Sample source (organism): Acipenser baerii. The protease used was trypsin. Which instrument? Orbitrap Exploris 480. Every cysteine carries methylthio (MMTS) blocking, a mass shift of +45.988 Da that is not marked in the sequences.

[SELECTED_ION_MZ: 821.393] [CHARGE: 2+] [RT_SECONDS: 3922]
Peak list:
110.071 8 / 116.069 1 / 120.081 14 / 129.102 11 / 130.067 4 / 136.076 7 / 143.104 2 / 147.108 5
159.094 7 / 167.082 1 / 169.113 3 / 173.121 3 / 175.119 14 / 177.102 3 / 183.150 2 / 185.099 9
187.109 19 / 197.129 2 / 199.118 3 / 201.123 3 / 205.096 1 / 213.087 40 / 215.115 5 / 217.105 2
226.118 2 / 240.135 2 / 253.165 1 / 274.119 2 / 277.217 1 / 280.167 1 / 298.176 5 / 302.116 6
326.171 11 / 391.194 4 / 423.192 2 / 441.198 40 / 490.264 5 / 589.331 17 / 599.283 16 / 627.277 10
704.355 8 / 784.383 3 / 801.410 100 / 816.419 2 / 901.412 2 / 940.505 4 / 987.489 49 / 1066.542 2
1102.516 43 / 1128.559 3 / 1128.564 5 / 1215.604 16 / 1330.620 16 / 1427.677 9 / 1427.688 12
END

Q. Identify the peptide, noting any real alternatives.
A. DVPDIDWPDVVTDR [0.99]

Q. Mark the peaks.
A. 175.119: y1 | 391.194: y3 | 490.264: y4 | 589.331: y5 | 704.355: y6 | 801.410: y7 | 987.489: y8 | 1102.516: y9 | 1215.604: y10 | 1330.620: y11 | 1427.677: y12 | 784.383: y7-NH3 | 187.109: a2 | 197.129: int VP | 201.123: int VT | 213.087: int PD | 274.119: int DW-CO | 302.116: int DW | 326.171: int PDI | 441.198: int PDID | 627.277: int PDIDW | 159.094: imm. W

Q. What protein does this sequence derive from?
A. C3/C5 convertase (CFB, A0AAD8FVW0, Acipenser oxyrinchus), residues 674 to 687.